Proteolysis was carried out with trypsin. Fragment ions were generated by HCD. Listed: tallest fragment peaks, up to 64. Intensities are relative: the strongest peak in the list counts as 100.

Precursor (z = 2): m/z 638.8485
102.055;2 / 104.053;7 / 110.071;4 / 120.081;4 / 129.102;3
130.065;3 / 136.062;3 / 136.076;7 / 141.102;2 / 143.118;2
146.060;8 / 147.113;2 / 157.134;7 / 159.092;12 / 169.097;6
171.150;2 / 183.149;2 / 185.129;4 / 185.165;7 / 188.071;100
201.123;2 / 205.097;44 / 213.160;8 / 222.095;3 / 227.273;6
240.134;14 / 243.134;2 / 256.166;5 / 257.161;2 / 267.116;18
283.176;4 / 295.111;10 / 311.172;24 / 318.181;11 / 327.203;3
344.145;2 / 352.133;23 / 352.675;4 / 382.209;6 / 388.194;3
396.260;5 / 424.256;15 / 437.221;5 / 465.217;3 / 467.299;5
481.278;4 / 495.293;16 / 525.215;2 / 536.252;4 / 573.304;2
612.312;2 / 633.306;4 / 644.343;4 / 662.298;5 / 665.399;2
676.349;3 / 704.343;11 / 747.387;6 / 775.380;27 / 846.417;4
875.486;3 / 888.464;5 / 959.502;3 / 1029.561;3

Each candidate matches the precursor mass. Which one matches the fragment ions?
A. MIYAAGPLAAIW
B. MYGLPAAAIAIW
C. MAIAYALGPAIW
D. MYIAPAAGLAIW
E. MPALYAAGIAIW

Option: B; peptide: MYGLPAAAIAIW.

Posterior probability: 90%
Peak labels: 104.053 -> Imm-M | 136.076 -> Imm-Y | 159.092 -> Imm-W | 205.097 -> y(1) | 240.134 -> int. PAA | 256.166 -> int. AAI | 267.116 -> a(2) | 295.111 -> b(2) | 311.172 -> int. PAAA | 318.181 -> y(2) | 327.203 -> int. AAAI | 352.133 -> b(3) | 424.256 -> int. PAAAI | 437.221 -> a(4) | 465.217 -> b(4) | 495.293 -> int. PAAAIA | 633.306 -> b(6) | 676.349 -> a(7) | 704.343 -> b(7) | 747.387 -> a(8) | 775.380 -> b(8) | 888.464 -> b(9) | 959.502 -> b(10)